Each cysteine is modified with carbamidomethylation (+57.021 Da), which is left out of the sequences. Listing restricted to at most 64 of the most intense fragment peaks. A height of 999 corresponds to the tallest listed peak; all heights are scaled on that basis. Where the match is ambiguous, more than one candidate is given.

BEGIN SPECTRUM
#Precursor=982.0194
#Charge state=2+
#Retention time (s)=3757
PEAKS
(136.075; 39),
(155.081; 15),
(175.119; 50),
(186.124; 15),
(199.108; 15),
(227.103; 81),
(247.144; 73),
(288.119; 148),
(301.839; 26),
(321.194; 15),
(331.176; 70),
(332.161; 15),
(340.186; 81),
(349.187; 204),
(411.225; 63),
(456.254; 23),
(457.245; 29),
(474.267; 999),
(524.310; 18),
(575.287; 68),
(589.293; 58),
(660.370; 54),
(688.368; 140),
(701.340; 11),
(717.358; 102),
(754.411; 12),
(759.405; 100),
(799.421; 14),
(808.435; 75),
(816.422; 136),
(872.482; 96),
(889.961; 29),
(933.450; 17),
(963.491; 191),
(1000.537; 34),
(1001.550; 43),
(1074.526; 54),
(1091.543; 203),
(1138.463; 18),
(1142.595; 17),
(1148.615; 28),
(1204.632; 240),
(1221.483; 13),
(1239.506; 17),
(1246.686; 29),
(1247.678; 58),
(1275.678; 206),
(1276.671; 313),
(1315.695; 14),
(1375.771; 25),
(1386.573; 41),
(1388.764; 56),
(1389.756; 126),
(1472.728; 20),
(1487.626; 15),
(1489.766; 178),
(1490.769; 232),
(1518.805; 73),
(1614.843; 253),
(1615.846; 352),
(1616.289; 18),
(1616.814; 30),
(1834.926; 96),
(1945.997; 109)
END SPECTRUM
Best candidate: KGYPEIALQFVQDPTTR 0.99
Modified residues: none | Elemental formula: C89H139N23O27 | Calculated monoisotopic mass: 1962.0211 Da | Precursor mass error: +1.6 ppm | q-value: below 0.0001 | From protein: Coatomer subunit alpha (SMACR_03535, A0A8S8ZZB5) | Protein positions: 644-660 | Species: Sordaria macrospora | Precursor neutral mass: 1962.024 Da
What each peak is: y1 (175.119), y4 (474.267), y5 (589.293), y6 (717.358), y7 (816.422), y8 (963.491), y9 (1091.543), y10 (1204.632), y11 (1275.678), y12 (1388.764), y14 (1614.843), y16 (1834.926), b2 (186.124), b3 (349.187), b5 (575.287), b6 (688.368), b7 (759.405), b8 (872.482), b9 (1000.537), b11 (1246.686), b13 (1489.766), y4-H2O (456.254), y4-NH3 (457.245), y9-NH3 (1074.526), y14-NH3++ (799.421), b3-H2O (331.176), b3-NH3 (332.161), b13-NH3 (1472.728), a3 (321.194), a6 (660.370), internal PT (199.108), internal PE (227.103), internal FV (247.144), internal PEI (340.186), internal PEIA (411.225), internal PEIAL (524.310), imm. Y (136.075), y11 M+1 (1276.671), b13 M+1 (1490.769), y14 M+1 (1615.846)

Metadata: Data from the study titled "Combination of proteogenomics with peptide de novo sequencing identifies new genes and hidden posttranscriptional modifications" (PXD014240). Taxon: Sordaria macrospora. Sample details: strain: R19027 (wild type); genotype: wild type; genome: PRJNA391581; material: mycelium; time: 7 days; medium: BMM liquid medium; method: trypsin digestion, pH 8. Peptides were produced with trypsin as the protease.